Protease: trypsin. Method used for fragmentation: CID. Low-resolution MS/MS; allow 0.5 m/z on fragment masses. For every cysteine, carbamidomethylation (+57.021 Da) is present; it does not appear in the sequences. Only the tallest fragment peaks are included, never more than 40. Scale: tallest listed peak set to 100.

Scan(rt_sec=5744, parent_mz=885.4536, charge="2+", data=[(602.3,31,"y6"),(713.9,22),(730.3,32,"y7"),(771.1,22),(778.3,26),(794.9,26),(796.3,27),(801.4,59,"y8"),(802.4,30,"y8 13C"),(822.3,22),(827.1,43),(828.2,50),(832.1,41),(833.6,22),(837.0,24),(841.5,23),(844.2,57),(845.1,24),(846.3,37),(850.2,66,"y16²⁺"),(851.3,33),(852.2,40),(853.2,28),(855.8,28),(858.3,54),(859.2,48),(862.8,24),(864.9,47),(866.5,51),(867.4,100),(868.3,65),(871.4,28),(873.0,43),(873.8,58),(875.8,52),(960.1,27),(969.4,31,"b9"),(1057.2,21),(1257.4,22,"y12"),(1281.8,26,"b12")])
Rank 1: ANDIVDDLLAQIDAAGR (very likely, 90%)
Elemental formula: C74H124N22O28 | Calculated mass: 1768.8955 Da | Error: -1.6 ppm | Bonds covered: 6 of 16 | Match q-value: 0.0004 | Precursor neutral mass: 1768.893 Da | Order taken from the database: N2-V5, D6-L9, D13-R17